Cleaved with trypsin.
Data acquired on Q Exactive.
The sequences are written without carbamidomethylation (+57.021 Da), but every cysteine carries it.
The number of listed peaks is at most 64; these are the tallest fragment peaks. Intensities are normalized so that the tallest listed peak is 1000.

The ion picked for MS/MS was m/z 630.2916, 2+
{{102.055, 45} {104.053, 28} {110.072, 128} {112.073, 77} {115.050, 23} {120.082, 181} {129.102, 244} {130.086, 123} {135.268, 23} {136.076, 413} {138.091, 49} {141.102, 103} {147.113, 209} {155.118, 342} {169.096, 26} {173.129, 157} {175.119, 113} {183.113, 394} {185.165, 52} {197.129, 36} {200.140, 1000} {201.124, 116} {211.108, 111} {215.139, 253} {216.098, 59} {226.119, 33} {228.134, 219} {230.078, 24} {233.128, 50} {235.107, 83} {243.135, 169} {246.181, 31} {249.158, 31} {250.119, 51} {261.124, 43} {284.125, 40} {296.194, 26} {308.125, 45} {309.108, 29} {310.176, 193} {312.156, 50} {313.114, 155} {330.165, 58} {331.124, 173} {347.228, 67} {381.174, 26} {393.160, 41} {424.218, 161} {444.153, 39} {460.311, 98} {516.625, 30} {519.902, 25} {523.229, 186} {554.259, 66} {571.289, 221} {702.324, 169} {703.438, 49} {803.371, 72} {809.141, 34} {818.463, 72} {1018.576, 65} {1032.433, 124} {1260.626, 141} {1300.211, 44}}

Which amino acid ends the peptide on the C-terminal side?
That is lysine (K).

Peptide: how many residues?
Its length is 10 residues.

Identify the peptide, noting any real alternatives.
* NLDNTMFNYK (confidence 99%)

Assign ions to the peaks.
147.113 y1; 310.176 y2; 424.218 y3; 571.289 y4; 702.324 y5; 803.371 y6; 1032.433 y8; 228.134 b2; 129.102 y1-H2O; 130.086 y1-NH3; 554.259 y4-NH3; 211.108 b2-NH3; 200.140 a2; 216.098 internal NT; 230.078 internal DN; 313.114 internal DNT-H2O; 331.124 internal DNT; 393.160 internal MFN; 104.053 M immonium; 120.082 F immonium; 136.076 Y immonium

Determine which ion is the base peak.
Peak m/z 200.140 -> a2: the first 2 residues (NL), charge 1+, minus CO.

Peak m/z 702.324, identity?
The peak at m/z 702.324 is y5: the last 5 residues (MFNYK), charge 1+.